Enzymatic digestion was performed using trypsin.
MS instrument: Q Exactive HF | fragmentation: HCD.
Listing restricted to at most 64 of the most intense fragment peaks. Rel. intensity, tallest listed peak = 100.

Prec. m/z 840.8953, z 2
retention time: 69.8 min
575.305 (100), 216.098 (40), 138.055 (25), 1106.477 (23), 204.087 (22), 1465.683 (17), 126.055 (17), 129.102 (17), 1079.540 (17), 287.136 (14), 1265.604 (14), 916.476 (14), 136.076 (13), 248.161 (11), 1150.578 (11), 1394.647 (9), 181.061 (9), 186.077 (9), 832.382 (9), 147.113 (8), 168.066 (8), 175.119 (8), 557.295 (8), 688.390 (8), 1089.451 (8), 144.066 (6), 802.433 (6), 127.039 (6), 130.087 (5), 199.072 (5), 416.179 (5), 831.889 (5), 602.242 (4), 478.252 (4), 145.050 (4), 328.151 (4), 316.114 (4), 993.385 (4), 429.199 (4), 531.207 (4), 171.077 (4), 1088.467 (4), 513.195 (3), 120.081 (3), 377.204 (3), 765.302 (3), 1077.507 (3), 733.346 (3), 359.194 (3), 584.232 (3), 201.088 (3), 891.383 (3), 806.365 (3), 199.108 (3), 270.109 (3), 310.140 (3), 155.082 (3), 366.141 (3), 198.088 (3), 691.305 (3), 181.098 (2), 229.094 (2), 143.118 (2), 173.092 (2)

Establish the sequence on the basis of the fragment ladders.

The precursor is at m/z 840.8953, its charge is 2+, and its neutral mass is 1679.776 Da.

Start at 19.018 (water plus a proton) and follow the y series from the C-terminus:
y1 147.113: +128.095 = K
y2 248.161: +101.048 = T
y3 377.204: +129.043 = E
y4 478.252: +101.048 = T
y5 575.305: +97.053 = P
y6 688.390: +113.085 = L/I
y7 802.433: +114.043 = N
y8 916.476: +114.043 = N
y9 1079.540: +163.064 = Y
y10 1150.578: +71.038 = A
y11 1265.604: +115.026 = D
y12 1394.647: +129.043 = E
y13 1465.683: +71.036 = A
From the last y ion to the whole peptide (MH+): 215.10 = perhaps N + T, or Q + S (order unknown)

b series | from N-terminus | start H+ (1.007):
b2 216.098: +215.091 = perhaps N + T, or Q + S (order unknown)
b3 287.136: +71.038 = A
b4 416.179: +129.043 = E
b5 531.207: +115.028 = D
b6 602.242: +71.035 = A
b7 765.302: +163.060 = Y
b9 993.385: +228.083 = perhaps M + P, or N + N (order unknown)
b10 1106.477: +113.092 = L/I

These singly charged ions give only part of the sequence: {215.091}AEDAYNNLPTETK. L is written for L/I.

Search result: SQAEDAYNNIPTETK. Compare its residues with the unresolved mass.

215.091 Da is SQ, whose residues add up to 215.091.
Its calculated mass is 1679.764 Da, and the precursor gives 1679.776.

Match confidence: very high
Marked peaks: 129.102 is y1-H2O, 130.087 is y1-NH3, 136.076 is immonium Y, 147.113 is y1, 173.092 is internal AE-CO, 181.098 is internal PT-H2O, 198.088 is b2-H2O, 199.072 is b2-NH3, 199.108 is internal PT, 201.088 is internal AE, 216.098 is b2, 229.094 is internal NN, 248.161 is y2, 270.109 is b3-NH3, 287.136 is b3, 310.140 is internal PTE-H2O, 316.114 is internal AED, 328.151 is internal PTE, 359.194 is y3-H2O, 377.204 is y3, 416.179 is b4, 429.199 is internal PTET, 478.252 is y4, 513.195 is b5-H2O, 531.207 is b5, 557.295 is y5-H2O, 575.305 is y5, 584.232 is b6-H2O, 602.242 is b6, 688.390 is y6, 733.346 is y13++, 765.302 is b7, 802.433 is y7, 831.889 is precursor-H2O++, 832.382 is precursor-NH3++, 916.476 is y8, 993.385 is b9, 1079.540 is y9, 1088.467 is b10-H2O, 1089.451 is b10-NH3, 1106.477 is b10, 1150.578 is y10, 1265.604 is y11, 1394.647 is y12, 1465.683 is y13